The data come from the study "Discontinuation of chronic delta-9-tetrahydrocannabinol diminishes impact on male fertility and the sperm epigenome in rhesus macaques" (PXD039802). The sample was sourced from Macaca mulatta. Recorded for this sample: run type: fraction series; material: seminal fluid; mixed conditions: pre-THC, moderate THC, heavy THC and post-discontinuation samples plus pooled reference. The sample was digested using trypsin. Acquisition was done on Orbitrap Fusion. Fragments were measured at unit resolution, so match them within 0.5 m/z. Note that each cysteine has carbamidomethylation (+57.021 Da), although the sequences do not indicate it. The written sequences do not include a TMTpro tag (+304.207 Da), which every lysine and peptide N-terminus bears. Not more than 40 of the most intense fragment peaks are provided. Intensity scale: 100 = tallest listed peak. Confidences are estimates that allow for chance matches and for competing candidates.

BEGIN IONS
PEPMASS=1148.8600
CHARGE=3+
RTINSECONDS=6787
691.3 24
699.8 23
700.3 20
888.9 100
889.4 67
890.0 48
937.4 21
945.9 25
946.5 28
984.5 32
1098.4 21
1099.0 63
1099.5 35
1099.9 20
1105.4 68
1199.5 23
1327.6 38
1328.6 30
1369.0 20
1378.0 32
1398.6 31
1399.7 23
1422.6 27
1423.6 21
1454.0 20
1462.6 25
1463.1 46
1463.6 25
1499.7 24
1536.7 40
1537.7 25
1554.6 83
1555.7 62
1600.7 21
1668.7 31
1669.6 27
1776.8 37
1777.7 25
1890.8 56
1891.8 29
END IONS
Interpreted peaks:
| m/z | ion |
|---|---|
| 888.9 | b_12++ |
| 1554.6 | y_14 |
| 1555.7 | y_14 13C |
| 1890.8 | b_13 |
| 1463.1 | b_23++ |
| 1536.7 | b_24++ |
| 1327.6 | b_8 |
| 1776.8 | b_12 |
| 984.5 | b_5 |
| 1378.0 | b_21++ |
| 1668.7 | y_15 |
| 1398.6 | b_9 |
| 1328.6 | b_8 13C |
| 1891.8 | b_13 13C |
| 1669.6 | y_15 13C |
| 1777.7 | b_12 13C |
| 945.9 | b_13++ |
| 691.3 | y_6 |
| 1499.7 | b_10 |
| 1199.5 | b_7 |
| 1399.7 | b_9 13C |
| 699.8 | b_9++ |
| 937.4 | b_13-H2O++ or b_13-NH3++ |
| 1098.4 | b_6 |
| 1600.7 | b_25++ |
Match: WESNYNTQATNYNPGDQSTDYGIFQIN
Certainty: 90%
Chemical formula: C145[13C]7H215N37[15N]2O53
Mass error: +2.3 ppm
Bonds covered: 12 of 26
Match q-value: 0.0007
From protein: Lysozyme C (LYZ, P30201)
Peptide ends: one end was not made by the enzyme
Order taken from the database: W1-Y5, N11-Y12, P14-Y21, G22-I23, I26-N27